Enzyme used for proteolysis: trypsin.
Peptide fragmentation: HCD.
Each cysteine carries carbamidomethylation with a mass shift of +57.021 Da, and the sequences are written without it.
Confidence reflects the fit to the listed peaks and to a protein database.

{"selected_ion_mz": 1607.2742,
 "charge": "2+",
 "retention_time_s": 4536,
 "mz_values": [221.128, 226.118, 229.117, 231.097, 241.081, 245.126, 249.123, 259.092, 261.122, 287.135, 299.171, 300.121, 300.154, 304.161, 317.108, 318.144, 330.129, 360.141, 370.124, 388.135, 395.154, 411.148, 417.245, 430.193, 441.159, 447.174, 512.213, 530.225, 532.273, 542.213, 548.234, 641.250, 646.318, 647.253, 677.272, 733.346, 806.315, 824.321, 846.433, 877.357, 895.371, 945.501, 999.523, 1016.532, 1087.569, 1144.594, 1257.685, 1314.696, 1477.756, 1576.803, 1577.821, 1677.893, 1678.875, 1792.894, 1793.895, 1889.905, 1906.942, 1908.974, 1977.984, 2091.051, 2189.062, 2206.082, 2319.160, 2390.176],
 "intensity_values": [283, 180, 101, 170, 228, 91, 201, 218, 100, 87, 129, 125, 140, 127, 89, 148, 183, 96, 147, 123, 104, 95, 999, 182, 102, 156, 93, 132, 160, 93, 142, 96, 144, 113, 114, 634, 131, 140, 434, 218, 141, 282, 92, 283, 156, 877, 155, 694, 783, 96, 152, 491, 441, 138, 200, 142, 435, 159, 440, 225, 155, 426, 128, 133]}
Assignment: TFSTEEEAIDLANDTVYGLGAAVISNDLER
Reliability: high, 99%
Mods: none; Monoisotopic mass: 3212.5361 Da; Matched intensity: 86%; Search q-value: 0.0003; Observed mass: 3212.534 Da; Residues whose order the peaks leave open: T1-F2, S3-E7, E29-R30
Explained peaks: {"304.16": "y2", "417.25": "y3", "532.27": "y4", "646.32": "y5", "733.35": "y6", "846.43": "y7", "945.50": "y8", "1016.53": "y9", "1087.57": "y10", "1144.59": "y11", "1257.69": "y12", "1314.70": "y13", "1477.76": "y14", "1576.80": "y15", "1677.89": "y16", "1792.89": "y17", "1906.94": "y18", "1977.98": "y19", "2091.05": "y20", "2206.08": "y21", "2319.16": "y22", "2390.18": "y23", "249.12": "b2", "824.32": "b7", "895.37": "b8", "287.14": "y2-NH3", "999.52": "y9-NH3", "1889.91": "y18-NH3", "2189.06": "y21-NH3", "318.14": "b3-H2O", "548.23": "b5-H2O", "677.27": "b6-H2O", "806.32": "b7-H2O", "877.36": "b8-H2O", "221.13": "a2", "229.12": "int. ID", "231.10": "int. TE", "241.08": "int. EE-H2O", "259.09": "int. EE", "299.17": "int. LAN", "300.15": "int. AID", "317.11": "int. SND", "330.13": "int. EEA", "360.14": "int. TEE", "370.12": "int. EEE-H2O", "388.14": "int. EEE", "430.19": "int. NDTV", "447.17": "int. STEE", "1793.90": "y17 iso1"}